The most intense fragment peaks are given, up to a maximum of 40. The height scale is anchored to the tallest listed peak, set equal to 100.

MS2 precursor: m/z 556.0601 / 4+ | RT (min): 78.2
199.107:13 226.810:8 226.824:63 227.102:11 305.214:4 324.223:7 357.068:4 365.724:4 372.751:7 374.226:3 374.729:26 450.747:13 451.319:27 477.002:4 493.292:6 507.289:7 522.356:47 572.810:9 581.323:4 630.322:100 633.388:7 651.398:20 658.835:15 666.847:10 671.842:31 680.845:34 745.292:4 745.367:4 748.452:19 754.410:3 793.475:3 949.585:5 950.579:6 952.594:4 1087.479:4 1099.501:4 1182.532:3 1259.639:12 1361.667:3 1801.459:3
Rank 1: [+304.2071]-RFYEIMDTIPEAK[+304.2071] (99%)
Theoretical neutral mass: 2220.2110 Da; Mass error: +0.1 ppm; Share of listed intensity explained: 68%; Bond coverage: 9 of 12; Taxon: Bdellovibrio bacteriovorus; Measured neutral mass: 2220.211 Da
Annotation: 630.32 is b7^2+, 522.36 is y2, 680.85 is b8^2+, 671.84 is b8-H2O^2+, 451.32 is y1, 374.73 is y4^2+, 651.40 is y3, 748.45 is y4, 199.11 is internal PE-CO, 450.75 is b4^2+, 1259.64 is b7, 227.10 is internal PE, 572.81 is b6^2+, 507.29 is b5^2+, 633.39 is y3-H2O, 365.72 is y4-H2O^2+, 305.21 is cleaved tag

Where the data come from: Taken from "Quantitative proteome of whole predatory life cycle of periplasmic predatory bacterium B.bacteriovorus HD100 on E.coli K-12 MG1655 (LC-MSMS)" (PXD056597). Sample from Bdellovibrio bacteriovorus HD100. The sample: strain: HD100 and K-12 MG1655; material: cell pellet; genotype: wild type; medium: Ca/HEPES buffer. Proteins were subjected to digestion with trypsin. These spectra were measured on Orbitrap Fusion Lumos.